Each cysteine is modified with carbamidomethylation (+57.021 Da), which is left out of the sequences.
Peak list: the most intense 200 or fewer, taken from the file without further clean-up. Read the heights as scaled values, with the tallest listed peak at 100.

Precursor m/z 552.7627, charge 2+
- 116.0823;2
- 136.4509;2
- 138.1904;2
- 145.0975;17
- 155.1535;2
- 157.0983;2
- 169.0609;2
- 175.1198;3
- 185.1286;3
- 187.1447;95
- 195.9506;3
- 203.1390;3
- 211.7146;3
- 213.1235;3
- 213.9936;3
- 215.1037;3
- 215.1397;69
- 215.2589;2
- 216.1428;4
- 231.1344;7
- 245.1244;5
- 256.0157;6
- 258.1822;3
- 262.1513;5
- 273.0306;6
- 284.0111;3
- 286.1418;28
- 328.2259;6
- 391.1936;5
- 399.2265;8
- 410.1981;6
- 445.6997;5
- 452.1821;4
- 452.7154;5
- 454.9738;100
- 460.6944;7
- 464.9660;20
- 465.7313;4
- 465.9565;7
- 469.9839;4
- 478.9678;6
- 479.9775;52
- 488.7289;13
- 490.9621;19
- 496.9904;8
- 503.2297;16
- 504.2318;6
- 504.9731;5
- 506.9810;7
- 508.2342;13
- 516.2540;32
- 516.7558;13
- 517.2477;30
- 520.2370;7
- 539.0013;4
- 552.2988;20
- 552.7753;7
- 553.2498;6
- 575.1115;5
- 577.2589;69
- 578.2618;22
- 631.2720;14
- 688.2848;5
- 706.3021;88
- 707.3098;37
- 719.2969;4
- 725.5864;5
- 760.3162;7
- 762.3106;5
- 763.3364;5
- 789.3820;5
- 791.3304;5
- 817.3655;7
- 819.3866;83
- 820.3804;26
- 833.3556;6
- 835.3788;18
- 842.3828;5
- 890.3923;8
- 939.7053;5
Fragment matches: 175.1198 [y1] | 262.1513 [y2] | 391.1936 [y3] | 520.2370 [y4] | 577.2589 [y5] | 706.3021 [y6] | 819.3866 [y7] | 410.1981 [y7++] | 286.1418 [b2] | 399.2265 [b3] | 245.1244 [y2-NH3] | 688.2848 [y6-H2O] | 578.2618 [y5 isotope] | 707.3098 [y6 isotope]
First choice: [+43.0058]-Q[+0.9840]LLEGEESR
ID confidence: 0.99
Modified residues: carbamylation on the N-terminus and deamidation on Q1
Elemental formula: C44H73N13O20
Monoisotopic mass: 1103.5095 Da
Mass error: +1.2 ppm
Matched intensity: 32%
Backbone bonds with an ion: 7 of 8
Source protein: Keratin, type II cytoskeletal 1b (KRT77, Q7Z794)
Measured neutral mass: 1103.511 Da

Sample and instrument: The sample originates from Homo sapiens. Protease used: trypsin. The peptide ions were fragmented by HCD.